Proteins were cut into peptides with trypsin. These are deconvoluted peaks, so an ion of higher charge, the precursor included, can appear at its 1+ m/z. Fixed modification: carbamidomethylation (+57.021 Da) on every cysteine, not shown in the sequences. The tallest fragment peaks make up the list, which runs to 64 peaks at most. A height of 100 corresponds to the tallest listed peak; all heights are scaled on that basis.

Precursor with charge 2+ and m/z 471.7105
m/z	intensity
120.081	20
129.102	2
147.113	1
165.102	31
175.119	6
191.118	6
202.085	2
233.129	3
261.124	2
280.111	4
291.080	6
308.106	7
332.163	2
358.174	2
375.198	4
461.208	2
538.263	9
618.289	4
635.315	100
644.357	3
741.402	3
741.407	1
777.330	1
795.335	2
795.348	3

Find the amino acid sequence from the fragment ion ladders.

The precursor's neutral mass is 941.406 Da, given m/z 471.7105 and charge 2+.

From the C-terminus, the y series, with water plus one proton (19.018) as its origin:
y1 175.119: +156.101 = R
y3 375.198: +200.079 = a mass that would fit A + E
y4 538.263: +163.065 = Y
y5 635.315: +97.052 = P
y6 795.348: +160.033 = C(+57.02)
From the last y ion up to MH+: 147.07 = F

Together the steps give FCPY[gap 200.079]R, with each open stretch written as its mass.

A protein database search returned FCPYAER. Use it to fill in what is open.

Gap 200.079 -> AE (200.080)
The peptide's calculated mass is 941.407 Da.

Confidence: 98%
Interpreted peaks:
* 635.315 = y5
* 120.081 = immonium F
* 538.263 = y4
* 308.106 = b2
* 175.119 = y1
* 280.111 = a2
* 618.289 = y5-NH3
* 375.198 = y3
* 795.348 = y6
* 261.124 = y4-NH3²⁺
* 358.174 = y3-NH3
* 332.163 = int. PYA
* 777.330 = y6-H2O